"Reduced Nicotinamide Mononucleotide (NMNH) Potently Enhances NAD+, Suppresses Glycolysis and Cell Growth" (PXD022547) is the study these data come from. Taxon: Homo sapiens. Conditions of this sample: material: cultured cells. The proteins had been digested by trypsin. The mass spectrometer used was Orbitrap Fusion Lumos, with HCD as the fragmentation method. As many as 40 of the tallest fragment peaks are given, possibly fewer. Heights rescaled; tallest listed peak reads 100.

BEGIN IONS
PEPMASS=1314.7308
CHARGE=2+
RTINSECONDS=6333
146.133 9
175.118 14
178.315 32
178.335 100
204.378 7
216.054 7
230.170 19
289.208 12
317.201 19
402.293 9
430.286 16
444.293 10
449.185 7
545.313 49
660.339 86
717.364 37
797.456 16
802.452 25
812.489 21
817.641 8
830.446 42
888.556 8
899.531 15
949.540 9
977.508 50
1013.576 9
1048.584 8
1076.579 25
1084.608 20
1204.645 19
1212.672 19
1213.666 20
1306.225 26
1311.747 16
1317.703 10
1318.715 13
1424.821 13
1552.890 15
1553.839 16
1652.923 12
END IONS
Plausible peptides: {"(+229.16)-SIDN(+0.98)GIFVQLVQANSPASLVGLR": "99%"}
Mods: a TMT 6/10/11-plex tag on the N-terminus and deamidation on N4 | Chemical formula: C114[13C]4H195N30[15N]O36 | Calculated mass: 2627.4486 Da | Precursor error: -0.6 ppm | Matched intensity: 73% | Backbone bonds with an ion: 17 of 22 | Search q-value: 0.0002 | Protein's organism: Homo sapiens
Ions assigned:
y1: 175.118
tag ion: 230.170
a1: 289.208
b1: 317.201
a2: 402.293
b2: 430.286
y4: 444.293
b3: 545.313
b4: 660.339
b5: 717.364
a6: 802.452
y8: 812.489
b6: 830.446
y9: 899.531
b7: 977.508
y10: 1013.576
a8: 1048.584
b8: 1076.579
y11: 1084.608
b9: 1204.645
y12: 1212.672
y12 13C: 1213.666
p-NH3(2+): 1306.225
y13: 1311.747
b10: 1317.703
b10 13C: 1318.715
y14: 1424.821
y15: 1552.890